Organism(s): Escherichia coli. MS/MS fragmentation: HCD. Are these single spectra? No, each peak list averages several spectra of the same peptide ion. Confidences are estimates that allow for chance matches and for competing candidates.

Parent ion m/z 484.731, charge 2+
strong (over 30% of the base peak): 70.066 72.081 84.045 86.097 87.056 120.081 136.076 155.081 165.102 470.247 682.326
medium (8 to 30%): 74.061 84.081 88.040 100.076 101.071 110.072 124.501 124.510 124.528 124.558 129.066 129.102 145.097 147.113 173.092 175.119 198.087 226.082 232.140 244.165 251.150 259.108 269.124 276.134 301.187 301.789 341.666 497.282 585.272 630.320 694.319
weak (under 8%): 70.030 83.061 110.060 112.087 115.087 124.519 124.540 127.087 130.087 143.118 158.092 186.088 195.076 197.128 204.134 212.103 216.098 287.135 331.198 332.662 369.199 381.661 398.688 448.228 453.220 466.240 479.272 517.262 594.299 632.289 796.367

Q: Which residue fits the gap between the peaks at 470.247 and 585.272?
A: The residue mass of aspartate (D) is 115.027, which matches the gap of 115.025.

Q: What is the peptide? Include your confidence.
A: ATNPDTHGR (confidence 0.99)

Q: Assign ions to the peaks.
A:
imm. N 87.056
imm. P 70.066
y6 682.326
y4 470.247
b2-H2O 155.081
imm. H 110.072
y1 175.119
b2 173.092
a2 145.097
imm. T 74.061
y6^2+ 341.666
b3-H2O 269.124
y5 585.272
y2 232.140
imm. D 88.040
y3 369.199
y7 796.367
y1-NH3 158.092
y6-H2O^2+ 332.662
y7^2+ 398.688
b3 287.135
imm. R-NH3 112.087
y4-NH3 453.220

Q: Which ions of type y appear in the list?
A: y1, y2, y3, y4, y5, y6 and y7.